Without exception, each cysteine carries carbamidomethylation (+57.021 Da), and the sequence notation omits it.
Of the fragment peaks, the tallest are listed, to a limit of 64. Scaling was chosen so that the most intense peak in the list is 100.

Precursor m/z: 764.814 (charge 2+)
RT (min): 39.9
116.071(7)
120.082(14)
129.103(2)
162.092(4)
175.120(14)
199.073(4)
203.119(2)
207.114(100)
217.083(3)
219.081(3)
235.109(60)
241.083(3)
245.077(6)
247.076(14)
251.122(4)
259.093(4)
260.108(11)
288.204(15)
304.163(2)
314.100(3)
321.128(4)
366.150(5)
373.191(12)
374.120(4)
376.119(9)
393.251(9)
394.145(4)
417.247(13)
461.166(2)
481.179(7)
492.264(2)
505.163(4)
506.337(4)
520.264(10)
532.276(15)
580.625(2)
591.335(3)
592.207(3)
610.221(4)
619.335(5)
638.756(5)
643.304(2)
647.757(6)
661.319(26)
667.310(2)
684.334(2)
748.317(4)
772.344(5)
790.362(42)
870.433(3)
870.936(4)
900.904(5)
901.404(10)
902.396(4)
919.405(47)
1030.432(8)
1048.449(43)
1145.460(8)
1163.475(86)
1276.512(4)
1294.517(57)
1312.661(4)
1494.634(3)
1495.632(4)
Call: SFMDEEEEDEIR
Certainty: very high, 99%
Chemical formula: C62H93N15O28S; Backbone bonds with an ion: 10 of 11; Protein: Cdc42 effector protein 4 (CDC42EP4, Q9H3Q1); Measured neutral mass: 1527.613 Da; Residues the ladder does not order: S1-F2
Peaks accounted for:
  120.082 immonium F
  175.120 y1
  207.114 a2
  217.083 int DE-CO
  219.081 int MD-CO
  235.109 b2
  241.083 int EE-H2O
  245.077 int DE
  247.076 int MD
  259.093 int EE
  288.204 y2
  366.150 b3
  374.120 int DEE
  376.119 int MDE
  394.145 int FMD
  417.247 y3
  481.179 b4
  505.163 int MDEE
  532.276 y4
  592.207 b5-H2O
  610.221 b5
  638.756 y10-H2O++
  643.304 y5-H2O
  647.757 y10++
  661.319 y5
  772.344 y6-H2O
  790.362 y6
  919.405 y7
  1030.432 y8-H2O
  1048.449 y8
  1145.460 y9-H2O
  1163.475 y9
  1276.512 y10-H2O
  1294.517 y10

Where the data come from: Sample from Homo sapiens. Ion dissociation was performed by HCD.